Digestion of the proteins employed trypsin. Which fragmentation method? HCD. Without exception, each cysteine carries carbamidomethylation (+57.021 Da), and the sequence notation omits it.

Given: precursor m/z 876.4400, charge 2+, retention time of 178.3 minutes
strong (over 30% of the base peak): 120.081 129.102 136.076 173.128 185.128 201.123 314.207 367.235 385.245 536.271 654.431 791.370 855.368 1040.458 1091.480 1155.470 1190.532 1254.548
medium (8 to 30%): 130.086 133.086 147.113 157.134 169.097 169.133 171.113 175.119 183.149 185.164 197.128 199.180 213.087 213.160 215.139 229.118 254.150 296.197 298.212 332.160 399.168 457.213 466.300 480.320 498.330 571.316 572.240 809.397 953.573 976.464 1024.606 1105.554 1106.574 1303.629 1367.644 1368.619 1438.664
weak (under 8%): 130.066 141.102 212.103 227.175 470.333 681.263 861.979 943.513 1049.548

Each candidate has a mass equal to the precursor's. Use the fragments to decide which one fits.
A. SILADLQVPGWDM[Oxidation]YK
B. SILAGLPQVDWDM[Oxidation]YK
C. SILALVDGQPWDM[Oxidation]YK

Candidate C, SILALVDGQPWDM[Oxidation]YK. The b and y ion matches total 8 for A, 8 for B and 13 for C.

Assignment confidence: very likely, 90%
Peak assignments:
147.113  y1
457.213  y3
572.240  y4
855.368  y6
1040.458  y8
1155.470  y9
1254.548  y10
1367.644  y11
1438.664  y12
201.123  b2
314.207  b3
385.245  b4
498.330  b5
129.102  y1-H2O
130.086  y1-NH3
791.370  y6-CH4SO
1091.480  y9-CH4SO
1303.629  y11-CH4SO
296.197  b3-H2O
367.235  b4-H2O
480.320  b5-H2O
173.128  a2
470.333  a5
157.134  LA-CO internal
185.128  LA internal
185.164  LV-CO internal
199.180  IL-CO internal
213.160  LV internal
227.175  IL internal
298.212  ILA internal
399.168  PWD internal
136.076  immonium Y